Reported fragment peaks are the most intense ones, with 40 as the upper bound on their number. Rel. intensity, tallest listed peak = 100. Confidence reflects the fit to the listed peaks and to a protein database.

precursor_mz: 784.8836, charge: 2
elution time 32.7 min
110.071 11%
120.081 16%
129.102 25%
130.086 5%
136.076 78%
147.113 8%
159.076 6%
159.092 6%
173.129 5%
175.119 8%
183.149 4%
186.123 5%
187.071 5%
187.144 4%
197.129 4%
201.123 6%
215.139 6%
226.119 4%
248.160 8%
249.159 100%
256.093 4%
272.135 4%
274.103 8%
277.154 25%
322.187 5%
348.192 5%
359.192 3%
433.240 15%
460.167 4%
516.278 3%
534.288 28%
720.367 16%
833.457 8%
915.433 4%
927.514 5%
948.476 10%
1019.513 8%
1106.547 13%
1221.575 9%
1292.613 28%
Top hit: YIADSADLWTGQTK [confident, 99%]
Formula: C70H105N17O24; Monoisotopic mass: 1567.7518 Da; Backbone bonds with an ion: 11 of 13; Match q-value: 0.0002; Precursor neutral mass: 1567.753 Da; Order taken from the database: Y1-I2, G11-Q12
Identified fragments: 129.102 is y1-H2O; 130.086 is y1-NH3; 136.076 is immonium Y; 147.113 is y1; 159.076 is int SA; 159.092 is immonium W; 187.071 is int AD; 248.160 is y2; 249.159 is a2; 256.093 is int ADS-H2O; 274.103 is int ADS; 277.154 is b2; 348.192 is b3; 359.192 is y3-NH3; 433.240 is y4; 516.278 is y5-H2O; 534.288 is y5; 720.367 is y6; 833.457 is y7; 948.476 is y8; 1019.513 is y9; 1106.547 is y10; 1221.575 is y11; 1292.613 is y12

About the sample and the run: The sample was sourced from Roseburia intestinalis L1-82. Recorded for this sample: strain: L1-82; genome: PRJNA30005; medium: YCFA with 0.5% acetylated galactoglucomannan; time: mid-exponential phase. enzyme=trypsin. Measured on Q Exactive (HCD).